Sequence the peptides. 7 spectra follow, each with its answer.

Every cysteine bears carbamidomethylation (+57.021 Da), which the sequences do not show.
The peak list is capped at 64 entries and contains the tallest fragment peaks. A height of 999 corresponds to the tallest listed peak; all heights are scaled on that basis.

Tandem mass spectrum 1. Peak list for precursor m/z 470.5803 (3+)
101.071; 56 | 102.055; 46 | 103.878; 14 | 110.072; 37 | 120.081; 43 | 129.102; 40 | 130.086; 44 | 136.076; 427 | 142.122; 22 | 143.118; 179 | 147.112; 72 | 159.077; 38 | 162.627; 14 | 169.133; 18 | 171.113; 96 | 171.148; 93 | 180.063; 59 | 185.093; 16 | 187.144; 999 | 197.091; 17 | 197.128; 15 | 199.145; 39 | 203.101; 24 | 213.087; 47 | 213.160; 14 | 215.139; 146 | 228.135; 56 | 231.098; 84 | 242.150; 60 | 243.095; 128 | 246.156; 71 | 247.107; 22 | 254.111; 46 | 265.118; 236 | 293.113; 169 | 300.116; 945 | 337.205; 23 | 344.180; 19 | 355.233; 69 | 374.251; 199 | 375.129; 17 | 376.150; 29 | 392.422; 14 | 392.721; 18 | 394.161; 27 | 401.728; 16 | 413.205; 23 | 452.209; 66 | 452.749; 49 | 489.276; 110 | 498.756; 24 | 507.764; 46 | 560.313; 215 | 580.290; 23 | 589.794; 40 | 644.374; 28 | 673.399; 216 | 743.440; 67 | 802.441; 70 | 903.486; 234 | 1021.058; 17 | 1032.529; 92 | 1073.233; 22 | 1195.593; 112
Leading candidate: TLYETELADARK
How sure: near certain, 99%
Competing matches: n/a
Theoretical neutral mass: 1408.7198 Da; Bonds covered: 9 of 11; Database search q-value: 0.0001; Protein match: Lamin-B1 isoform X1 (lmnb1, A0AC58GIK1)
Interpreted peaks:
* 102.055 = Imm-E
* 129.102 = y1-H2O
* 130.086 = y1-NH3
* 136.076 = Imm-Y
* 147.112 = y1
* 187.144 = a2
* 197.128 = b2-H2O
* 203.101 = int ET-CO
* 213.087 = int ET-H2O
* 215.139 = b2
* 231.098 = int ET
* 265.118 = int YE-CO
* 293.113 = int YE
* 337.205 = y6^2
* 344.180 = int TEL
* 374.251 = y3
* 376.150 = int YET-H2O
* 392.721 = y7-H2O^2
* 394.161 = int YET
* 401.728 = y7^2
* 489.276 = y4
* 507.764 = y9-H2O^2
* 560.313 = y5
* 589.794 = y10-NH3^2
* 673.399 = y6
* 802.441 = y7
* 903.486 = y8
* 1032.529 = y9
* 1195.593 = y10

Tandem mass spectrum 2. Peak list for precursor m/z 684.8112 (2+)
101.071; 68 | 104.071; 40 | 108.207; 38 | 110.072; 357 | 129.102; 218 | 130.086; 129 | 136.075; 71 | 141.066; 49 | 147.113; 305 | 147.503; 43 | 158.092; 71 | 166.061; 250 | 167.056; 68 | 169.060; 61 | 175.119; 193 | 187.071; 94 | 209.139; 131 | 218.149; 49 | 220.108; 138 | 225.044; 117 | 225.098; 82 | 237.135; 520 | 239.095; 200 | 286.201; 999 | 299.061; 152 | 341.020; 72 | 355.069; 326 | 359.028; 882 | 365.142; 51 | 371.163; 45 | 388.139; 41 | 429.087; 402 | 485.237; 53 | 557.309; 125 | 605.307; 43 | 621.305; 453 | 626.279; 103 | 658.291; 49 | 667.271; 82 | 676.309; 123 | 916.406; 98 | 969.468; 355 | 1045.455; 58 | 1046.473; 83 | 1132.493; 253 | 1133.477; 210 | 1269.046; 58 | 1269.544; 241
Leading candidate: VHSEGGYGSQGYK
How sure: very likely, 90%
Competing matches: n/a
Theoretical neutral mass: 1367.6106 Da; Bonds covered: 5 of 12; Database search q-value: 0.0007; Protein match: Phenylalanine--tRNA ligase alpha subunit (farsa, Q1JPX3)
Interpreted peaks:
* 101.071 = Imm-Q
* 110.072 = Imm-H
* 129.102 = y1-H2O
* 130.086 = y1-NH3
* 136.075 = Imm-Y
* 147.113 = y1
* 209.139 = a2
* 237.135 = b2
* 365.142 = int GYGS
* 621.305 = y6-H2O
* 626.279 = y12-H2O^2
* 676.309 = precursor-NH3^2
* 916.406 = y9
* 1045.455 = y10
* 1132.493 = y11
* 1269.544 = y12

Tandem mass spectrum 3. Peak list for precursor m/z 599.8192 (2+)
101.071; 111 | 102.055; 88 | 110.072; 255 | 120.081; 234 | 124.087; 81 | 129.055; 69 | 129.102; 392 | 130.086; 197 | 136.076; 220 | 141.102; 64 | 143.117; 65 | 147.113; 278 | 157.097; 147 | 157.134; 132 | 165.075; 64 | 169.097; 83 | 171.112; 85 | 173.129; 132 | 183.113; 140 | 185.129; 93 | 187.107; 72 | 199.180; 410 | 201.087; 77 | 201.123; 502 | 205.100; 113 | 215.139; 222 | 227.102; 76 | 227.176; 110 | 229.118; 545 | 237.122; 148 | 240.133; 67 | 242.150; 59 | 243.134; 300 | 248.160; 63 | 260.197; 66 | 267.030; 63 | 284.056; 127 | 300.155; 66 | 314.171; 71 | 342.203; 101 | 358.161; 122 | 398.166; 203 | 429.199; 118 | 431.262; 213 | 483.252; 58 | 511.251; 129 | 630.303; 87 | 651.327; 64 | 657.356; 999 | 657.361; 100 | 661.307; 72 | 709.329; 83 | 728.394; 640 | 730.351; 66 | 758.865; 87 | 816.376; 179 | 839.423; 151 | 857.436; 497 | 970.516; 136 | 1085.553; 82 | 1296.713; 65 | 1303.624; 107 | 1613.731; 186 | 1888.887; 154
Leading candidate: LDIEAPEGNIK
How sure: near certain, 99%
Competing matches: n/a
Theoretical neutral mass: 1197.6241 Da; Bonds covered: 8 of 10; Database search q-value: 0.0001; Protein match: AHNAK nucleoprotein (ahnak, F1QZ50)
Interpreted peaks:
* 102.055 = Imm-E
* 129.102 = y1-H2O
* 130.086 = y1-NH3
* 141.102 = int AP-CO
* 147.113 = y1
* 169.097 = int AP
* 201.087 = int EA
* 201.123 = a2
* 215.139 = int IE-CO
* 227.102 = int PE
* 229.118 = b2
* 243.134 = int IE
* 260.197 = y2
* 314.171 = int IEA
* 342.203 = b3
* 358.161 = int DIE
* 398.166 = int PEGN
* 429.199 = int DIEA
* 431.262 = y4
* 511.251 = int PEGNI
* 657.356 = y6
* 728.394 = y7
* 839.423 = y8-H2O
* 857.436 = y8
* 970.516 = y9
* 1085.553 = y10

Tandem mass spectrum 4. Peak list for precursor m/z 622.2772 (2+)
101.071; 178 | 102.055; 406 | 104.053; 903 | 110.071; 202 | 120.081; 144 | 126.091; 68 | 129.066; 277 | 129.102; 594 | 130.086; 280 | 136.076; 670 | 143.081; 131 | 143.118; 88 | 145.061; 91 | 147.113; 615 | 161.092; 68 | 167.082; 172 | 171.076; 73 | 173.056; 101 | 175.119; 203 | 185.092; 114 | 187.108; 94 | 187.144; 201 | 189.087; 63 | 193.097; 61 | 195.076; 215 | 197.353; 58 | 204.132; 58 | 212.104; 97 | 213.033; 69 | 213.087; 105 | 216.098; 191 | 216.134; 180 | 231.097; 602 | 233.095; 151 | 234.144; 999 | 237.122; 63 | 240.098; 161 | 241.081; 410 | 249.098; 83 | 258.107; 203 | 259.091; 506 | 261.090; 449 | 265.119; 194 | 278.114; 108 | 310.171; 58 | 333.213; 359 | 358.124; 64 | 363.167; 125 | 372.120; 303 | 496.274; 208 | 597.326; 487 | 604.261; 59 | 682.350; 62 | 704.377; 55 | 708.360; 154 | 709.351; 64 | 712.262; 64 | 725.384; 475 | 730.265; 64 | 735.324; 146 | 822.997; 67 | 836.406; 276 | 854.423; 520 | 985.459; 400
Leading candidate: EEMEQTYVSK
How sure: near certain, 99%
Competing matches: n/a
Theoretical neutral mass: 1242.5438 Da; Bonds covered: 8 of 9; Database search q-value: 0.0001; Protein match: Lamin-B1 isoform X1 (lmnb1, A0AC58GIK1)
Interpreted peaks:
* 101.071 = Imm-Q
* 102.055 = a1
* 104.053 = Imm-M
* 129.102 = y1-H2O
* 130.086 = y1-NH3
* 136.076 = Imm-Y
* 147.113 = y1
* 187.108 = int VS
* 216.134 = y2-H2O
* 231.097 = a2
* 233.095 = int EM-CO
* 234.144 = y2
* 237.122 = int TY-CO
* 240.098 = int EQ-H2O
* 241.081 = b2-H2O
* 258.107 = int EQ
* 259.091 = b2
* 261.090 = int EM
* 265.119 = int TY
* 333.213 = y3
* 372.120 = b3-H2O
* 496.274 = y4
* 597.326 = y5
* 708.360 = y6-NH3
* 725.384 = y6
* 730.265 = b6-H2O
* 836.406 = y7-H2O
* 854.423 = y7
* 985.459 = y8

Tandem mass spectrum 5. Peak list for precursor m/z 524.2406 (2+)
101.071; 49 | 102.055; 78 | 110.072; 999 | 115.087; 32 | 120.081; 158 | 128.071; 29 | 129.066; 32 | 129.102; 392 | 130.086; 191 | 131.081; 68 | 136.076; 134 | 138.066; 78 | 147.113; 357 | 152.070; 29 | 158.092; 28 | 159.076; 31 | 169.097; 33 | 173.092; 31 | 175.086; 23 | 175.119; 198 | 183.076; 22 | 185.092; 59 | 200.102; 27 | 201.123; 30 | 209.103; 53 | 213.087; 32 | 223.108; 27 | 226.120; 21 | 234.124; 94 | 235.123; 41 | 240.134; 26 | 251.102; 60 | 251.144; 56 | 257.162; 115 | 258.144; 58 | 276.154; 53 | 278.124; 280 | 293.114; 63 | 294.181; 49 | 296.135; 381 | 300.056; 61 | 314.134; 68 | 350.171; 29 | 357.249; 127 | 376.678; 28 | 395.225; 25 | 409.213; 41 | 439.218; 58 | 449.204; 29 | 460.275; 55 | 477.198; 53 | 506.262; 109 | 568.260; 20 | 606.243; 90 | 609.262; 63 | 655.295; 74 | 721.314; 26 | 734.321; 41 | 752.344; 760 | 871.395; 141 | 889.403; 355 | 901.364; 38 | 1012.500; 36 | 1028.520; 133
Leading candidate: SAHPSEYEK
How sure: near certain, 99%
Competing matches: n/a
Theoretical neutral mass: 1046.4669 Da; Bonds covered: 7 of 8; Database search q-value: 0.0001; Protein match: Myosin-binding protein C, fast-type (mybpc2b, A0A8M1N4T5)
Interpreted peaks:
* 102.055 = Imm-E
* 110.072 = Imm-H
* 129.102 = y1-H2O
* 130.086 = y1-NH3
* 131.081 = a2
* 136.076 = Imm-Y
* 147.113 = y1
* 159.076 = b2
* 185.092 = int PS
* 209.103 = int AH
* 258.144 = y2-H2O
* 276.154 = y2
* 278.124 = b3-H2O
* 293.114 = int EY
* 296.135 = b3
* 314.134 = int PSE
* 376.678 = y6^2
* 439.218 = y3
* 477.198 = int PSEY
* 568.260 = y4
* 606.243 = int PSEYE
* 609.262 = b6
* 655.295 = y5
* 752.344 = y6
* 871.395 = y7-H2O
* 889.403 = y7
* 901.364 = b8

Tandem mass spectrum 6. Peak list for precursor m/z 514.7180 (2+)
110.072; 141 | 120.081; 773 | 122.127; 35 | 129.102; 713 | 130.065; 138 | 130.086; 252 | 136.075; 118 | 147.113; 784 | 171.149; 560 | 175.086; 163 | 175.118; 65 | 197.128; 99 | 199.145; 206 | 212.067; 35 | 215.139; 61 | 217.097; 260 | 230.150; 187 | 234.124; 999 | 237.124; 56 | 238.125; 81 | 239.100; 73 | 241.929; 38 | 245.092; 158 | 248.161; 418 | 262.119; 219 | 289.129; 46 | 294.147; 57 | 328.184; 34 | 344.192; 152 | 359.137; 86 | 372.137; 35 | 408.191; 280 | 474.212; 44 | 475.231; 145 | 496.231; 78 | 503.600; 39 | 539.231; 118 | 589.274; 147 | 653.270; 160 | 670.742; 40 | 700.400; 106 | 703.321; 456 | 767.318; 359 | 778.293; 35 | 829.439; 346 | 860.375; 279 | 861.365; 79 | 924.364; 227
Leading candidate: NFNNMGGM[Oxidation]K
How sure: near certain, 99%
Competing matches: n/a
Theoretical neutral mass: 1027.4215 Da; Bonds covered: 6 of 8; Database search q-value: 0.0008; Protein match: Crystallin, gamma M2d13 (crygm2d13, Q6DH12)
Interpreted peaks:
* 120.081 = Imm-F
* 129.102 = y1-H2O
* 130.086 = y1-NH3
* 147.113 = y1
* 230.150 = y2-CH4SO
* 234.124 = a2
* 245.092 = b2-NH3
* 262.119 = b2
* 294.147 = y2
* 344.192 = y4-CH4SO
* 359.137 = b3-NH3
* 408.191 = y4
* 475.231 = y5-CH4SO
* 539.231 = y5
* 589.274 = y6-CH4SO
* 653.270 = y6
* 703.321 = y7-CH4SO
* 767.318 = y7

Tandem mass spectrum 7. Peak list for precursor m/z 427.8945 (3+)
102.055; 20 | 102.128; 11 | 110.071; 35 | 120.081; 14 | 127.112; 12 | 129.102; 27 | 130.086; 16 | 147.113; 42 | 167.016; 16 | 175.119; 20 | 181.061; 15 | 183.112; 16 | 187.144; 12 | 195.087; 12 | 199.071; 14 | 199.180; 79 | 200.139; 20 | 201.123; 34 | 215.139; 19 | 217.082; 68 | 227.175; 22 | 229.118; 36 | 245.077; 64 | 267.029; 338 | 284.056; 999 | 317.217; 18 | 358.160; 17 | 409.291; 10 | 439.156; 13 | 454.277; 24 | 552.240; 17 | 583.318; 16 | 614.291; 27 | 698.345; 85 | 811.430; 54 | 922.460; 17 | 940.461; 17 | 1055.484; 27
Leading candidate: ILDEIDEHGIK
How sure: near certain, 99%
Competing matches: n/a
Theoretical neutral mass: 1280.6612 Da; Bonds covered: 8 of 10; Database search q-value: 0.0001; Protein match: Septin (septin2, F1QQN9)
Interpreted peaks:
* 102.055 = Imm-E
* 110.071 = Imm-H
* 129.102 = y1-H2O
* 130.086 = y1-NH3
* 147.113 = y1
* 199.180 = a2
* 227.175 = b2
* 317.217 = y3
* 454.277 = y4
* 583.318 = y5
* 698.345 = y6
* 811.430 = y7
* 922.460 = y8-H2O
* 940.461 = y8

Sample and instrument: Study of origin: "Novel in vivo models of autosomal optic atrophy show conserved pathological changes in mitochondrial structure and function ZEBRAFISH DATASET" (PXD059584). The specimen is from Danio rerio. The study tests how loss of Opa1, the gene behind autosomal optic atrophy, affects mitochondrial proteins in vivo, using zebrafish opa1 crispant larvae. Heads of opa1 crispant and buffer-injected control larvae at about 123 hours post fertilisation were compared by label-free proteomics. Enzyme: trypsin. Acquired on Q Exactive. Processing: isotope clusters collapsed and converted to charge 1; other peaks left as measured.